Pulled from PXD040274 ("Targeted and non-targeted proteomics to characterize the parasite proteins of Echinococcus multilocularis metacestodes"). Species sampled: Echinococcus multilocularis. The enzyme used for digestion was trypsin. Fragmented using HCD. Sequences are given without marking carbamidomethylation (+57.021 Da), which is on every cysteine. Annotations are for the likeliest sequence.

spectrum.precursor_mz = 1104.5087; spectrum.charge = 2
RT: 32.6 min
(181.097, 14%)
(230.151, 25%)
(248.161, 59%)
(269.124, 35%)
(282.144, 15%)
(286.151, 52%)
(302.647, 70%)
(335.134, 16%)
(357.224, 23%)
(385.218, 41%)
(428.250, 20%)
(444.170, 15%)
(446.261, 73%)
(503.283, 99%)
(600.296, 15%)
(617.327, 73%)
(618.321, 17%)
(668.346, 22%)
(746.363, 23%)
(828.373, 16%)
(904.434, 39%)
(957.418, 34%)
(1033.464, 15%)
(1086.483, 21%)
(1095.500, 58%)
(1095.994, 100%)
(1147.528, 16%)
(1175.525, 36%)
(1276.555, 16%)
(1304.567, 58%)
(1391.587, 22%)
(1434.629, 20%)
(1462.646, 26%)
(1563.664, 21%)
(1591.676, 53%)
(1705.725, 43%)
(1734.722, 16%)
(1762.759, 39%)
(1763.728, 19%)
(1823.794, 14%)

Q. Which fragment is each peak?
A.
y2: 248.16
y4: 446.26
y5: 503.28
y6: 617.33
y7: 746.36
y9: 904.43
y10: 1033.46
y16: 1823.79
b2: 286.15
b3: 385.22
b5: 668.35
b6: 828.37
b7: 957.42
b9: 1175.53
b10: 1304.57
b11: 1391.59
b12: 1462.65
b13: 1591.68
b14: 1705.73
b15: 1762.76
y2-H2O: 230.15
y4-H2O: 428.25
y6-NH3: 600.30
b2-NH3: 269.12
b8-H2O: 1086.48
a3: 357.22
a9: 1147.53
precursor-H2O^2: 1095.50
precursor-NH3^2: 1095.99
internal PWC: 444.17

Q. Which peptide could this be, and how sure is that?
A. ERVPWCEFAESAENGPTTK
Confidence: almost certain

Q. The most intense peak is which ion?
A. The signal at m/z 1095.994 is annotated precursor-NH3^2: the whole peptide after loss of ammonia.

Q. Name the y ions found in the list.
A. y2, y4, y5, y6, y7, y9, y10 and y16.

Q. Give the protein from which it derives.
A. Beta-ureidopropionase (EmuJ_000482700, A0A068XZC7), residues 126 to 144.